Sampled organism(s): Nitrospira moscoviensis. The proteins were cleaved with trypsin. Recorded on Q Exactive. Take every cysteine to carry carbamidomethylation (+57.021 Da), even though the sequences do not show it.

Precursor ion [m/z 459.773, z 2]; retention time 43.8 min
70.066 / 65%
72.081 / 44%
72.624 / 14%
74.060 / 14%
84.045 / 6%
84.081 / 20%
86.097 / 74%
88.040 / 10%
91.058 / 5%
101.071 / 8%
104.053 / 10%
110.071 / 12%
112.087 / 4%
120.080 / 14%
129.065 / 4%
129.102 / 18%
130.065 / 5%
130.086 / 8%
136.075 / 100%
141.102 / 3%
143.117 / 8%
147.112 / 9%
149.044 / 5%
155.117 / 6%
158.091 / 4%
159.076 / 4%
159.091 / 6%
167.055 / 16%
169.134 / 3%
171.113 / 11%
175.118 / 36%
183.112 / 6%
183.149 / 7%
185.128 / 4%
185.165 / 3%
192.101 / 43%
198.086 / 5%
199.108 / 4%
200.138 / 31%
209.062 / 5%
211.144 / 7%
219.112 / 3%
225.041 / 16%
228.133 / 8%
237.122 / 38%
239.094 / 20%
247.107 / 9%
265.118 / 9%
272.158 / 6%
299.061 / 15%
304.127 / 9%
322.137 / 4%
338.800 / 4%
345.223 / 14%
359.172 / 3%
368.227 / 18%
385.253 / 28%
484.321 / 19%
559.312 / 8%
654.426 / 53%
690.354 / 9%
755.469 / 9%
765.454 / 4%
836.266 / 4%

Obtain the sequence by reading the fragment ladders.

Neutral precursor mass: 917.531 Da, from m/z 459.773 at charge 2+.

Take water plus a proton (19.018) as the start and read the y series from the C-terminus:
y1 175.118: +156.100 = R
y3 385.253: +210.135 = a gap consistent with L/I + P
y4 484.321: +99.068 = V
y6 654.426: +170.105 = a gap consistent with A + V, or G + L/I
y7 755.469: +101.043 = T
The last y ion falls 163.07 short of MH+, which corresponds to Y

Start at 1.007 (a proton) and follow the b series from the N-terminus:
b2 265.118: +264.111 = a gap consistent with T + Y
b3 322.137: +57.019 = G

b 322.137 plus y 484.321 differs from the neutral mass plus two protons by 113.09 = L/I

The steps fix YTGLV[210.135]R, where a mass stands for residues that they leave open. L stands for leucine or isoleucine, which have the same mass.

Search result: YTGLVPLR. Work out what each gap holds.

PL accounts for the 210.135 gap (calc. 210.137).
Whole peptide: calculated 917.533 Da, measured 917.531.

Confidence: confident
Fragment matches: imm P (70.07) | imm V (72.08) | imm T (74.06) | imm L/I (86.10) | imm R-NH3 (112.09) | imm Y (136.08) | internal-GL-CO (143.12) | y(1)-NH3+ (158.09) | internal-TG (159.08) | internal-GL (171.11) | y(1)+ (175.12) | internal-PL-CO (183.15) | internal-PL (211.14) | a(2)+ (237.12) | b(2)-H2O+ (247.11) | b(2)+ (265.12) | internal-TGL (272.16) | b(3)-H2O+ (304.13) | b(3)+ (322.14) | y(3)-NH3+ (368.23) | y(3)+ (385.25) | y(4)+ (484.32) | y(6)+ (654.43) | y(7)+ (755.47)